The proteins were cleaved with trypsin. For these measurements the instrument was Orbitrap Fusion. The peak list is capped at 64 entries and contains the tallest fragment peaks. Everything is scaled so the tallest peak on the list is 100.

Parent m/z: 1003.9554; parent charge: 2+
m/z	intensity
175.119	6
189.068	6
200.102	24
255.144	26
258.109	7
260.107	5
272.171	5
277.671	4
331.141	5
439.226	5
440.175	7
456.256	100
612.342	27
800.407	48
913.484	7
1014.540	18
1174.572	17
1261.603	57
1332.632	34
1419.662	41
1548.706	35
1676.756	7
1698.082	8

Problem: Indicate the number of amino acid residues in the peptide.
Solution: Length: 20 residues.

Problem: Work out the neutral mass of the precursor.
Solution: The m/z less the proton mass (1.00728), all multiplied by 2, is 2005.896 Da.

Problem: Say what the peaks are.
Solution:
175.119 y1
272.171 y2
456.256 y4
612.342 y6
800.407 y8
913.484 y9
1014.540 y10
1174.572 y11
1261.603 y12
1332.632 y13
1419.662 y14
1548.706 y15
1676.756 y16
200.102 b3
331.141 b4
255.144 y2-NH3
439.226 y4-NH3
189.068 int(GM)
258.109 int(QE)
260.107 int(MQ)

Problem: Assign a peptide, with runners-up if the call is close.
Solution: AAGMQESASC[Carbamidomethyl]TIGMGVPSPR [99%]